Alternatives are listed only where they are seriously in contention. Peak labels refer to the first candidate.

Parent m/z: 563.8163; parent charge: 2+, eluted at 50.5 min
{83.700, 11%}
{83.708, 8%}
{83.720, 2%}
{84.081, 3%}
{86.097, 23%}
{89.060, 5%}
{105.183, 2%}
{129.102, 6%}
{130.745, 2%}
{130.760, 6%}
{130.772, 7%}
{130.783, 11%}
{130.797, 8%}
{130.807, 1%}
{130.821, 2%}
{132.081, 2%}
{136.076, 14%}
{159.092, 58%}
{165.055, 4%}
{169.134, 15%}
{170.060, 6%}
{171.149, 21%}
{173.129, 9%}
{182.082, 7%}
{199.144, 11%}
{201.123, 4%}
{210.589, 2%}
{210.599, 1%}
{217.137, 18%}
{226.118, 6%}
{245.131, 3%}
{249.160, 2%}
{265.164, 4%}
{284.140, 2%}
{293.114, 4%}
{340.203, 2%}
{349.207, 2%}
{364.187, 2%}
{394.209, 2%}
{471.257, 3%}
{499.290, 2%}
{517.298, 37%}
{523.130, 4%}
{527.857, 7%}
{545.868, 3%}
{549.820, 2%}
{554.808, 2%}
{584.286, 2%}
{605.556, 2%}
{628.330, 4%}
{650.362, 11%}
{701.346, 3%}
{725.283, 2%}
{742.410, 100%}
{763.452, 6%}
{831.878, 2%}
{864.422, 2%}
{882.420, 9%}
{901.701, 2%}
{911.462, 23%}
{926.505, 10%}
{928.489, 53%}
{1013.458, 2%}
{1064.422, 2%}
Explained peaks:
349.207 y_3 +TTK
517.298 y_5 +PA
742.410 y_7 +PQ
928.489 y_8 +W
199.144 b_2 +VV
129.102 y_1-H2O
499.290 y_5-H2O
628.330 y_6-NH3
911.462 y_8-NH3
171.149 a_2
554.808 precursor-H2O++
226.118 int. PQ
284.140 int. WP
394.209 int. PQPA
84.081 immonium K-NH3
159.092 immonium W
Leading candidate: VVWPQPATTK (probable)
Mods: none | Precursor error: -0.2 ppm | Explained intensity: 56% | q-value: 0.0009 | Neutral mass: 1125.618 Da | Stretches of unproven order: P4-Q5, P6-A7, T8-K10

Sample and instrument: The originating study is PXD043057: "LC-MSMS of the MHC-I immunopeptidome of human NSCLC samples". Organism: Homo sapiens. Proteogenomic study of the MHC class I immunopeptidome of primary non-small cell lung cancer tumors, using sample-specific RNA-seq databases to identify MHC I-associated peptides and classify them as mutated or unmutated tumor antigens. All runs are tumor samples from individual patients, some injected twice, with no treatment or control groups. Sample conditions: material: lung tumor tissue; clinical group: non-small cell lung carcinoma; extract: MHC class I immunoprecipitation (W6/32), eluted peptides. Was there a digestion step? No, the peptides were measured without protease treatment. The data come from orbitrap.